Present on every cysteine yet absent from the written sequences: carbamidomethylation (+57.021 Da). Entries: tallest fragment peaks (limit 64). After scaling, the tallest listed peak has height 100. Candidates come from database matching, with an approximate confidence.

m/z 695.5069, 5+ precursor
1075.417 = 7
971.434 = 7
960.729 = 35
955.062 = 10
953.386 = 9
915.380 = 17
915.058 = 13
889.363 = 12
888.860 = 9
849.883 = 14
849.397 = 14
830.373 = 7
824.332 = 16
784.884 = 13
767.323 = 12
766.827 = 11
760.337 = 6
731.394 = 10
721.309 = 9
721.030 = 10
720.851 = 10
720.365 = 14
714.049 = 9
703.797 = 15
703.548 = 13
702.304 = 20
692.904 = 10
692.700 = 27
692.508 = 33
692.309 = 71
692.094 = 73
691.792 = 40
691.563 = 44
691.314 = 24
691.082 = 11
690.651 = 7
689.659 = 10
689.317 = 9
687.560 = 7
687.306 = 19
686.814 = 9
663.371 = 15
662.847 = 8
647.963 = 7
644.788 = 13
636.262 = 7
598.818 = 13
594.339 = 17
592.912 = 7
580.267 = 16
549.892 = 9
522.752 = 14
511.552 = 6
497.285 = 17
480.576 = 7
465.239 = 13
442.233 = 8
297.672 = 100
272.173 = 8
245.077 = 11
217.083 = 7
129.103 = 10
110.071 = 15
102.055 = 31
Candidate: RPSHGKHEDDEDEDEEEDQPRPDHPPQRP [0.99]
Modified residues: none; Precursor error: +2.3 ppm; Intensity explained: 56%; Bond coverage: 17 of 28
Ion assignments: 102.06 [Imm-E], 110.07 [Imm-H], 217.08 [int(ED-CO)], 245.08 [int(ED)], 272.17 [y2], 297.67 [y5++], 442.23 [y11+++], 465.24 [b8++], 480.58 [y12+++], 497.29 [y4], 511.55 [b13+++], 522.75 [b9++], 549.89 [b14+++], 580.27 [b10++], 592.91 [b15+++], 594.34 [y5], 598.82 [y10++], 644.79 [b11++], 647.96 [y16+++], 662.85 [y11++], 663.37 [b6], 692.09 [p-NH3^5], 702.30 [b12++], 720.37 [y12++], 731.39 [y6], 766.83 [b13++], 767.32 [b13++ isotope], 784.88 [y13++], 824.33 [b14++], 849.40 [y14++], 888.86 [b15++], 889.36 [b15++ isotope], 953.39 [b16++], 960.73 [b24+++], 971.43 [y16++], 1075.42 [b18++]

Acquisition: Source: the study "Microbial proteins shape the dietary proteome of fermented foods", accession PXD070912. The sample: material: tempeh; extract: SDS lysate, S-Trap tryptic peptides. The peptides result from digestion with trypsin. Tandem mass spectra were obtained on Orbitrap Exploris 480 by means of HCD fragmentation.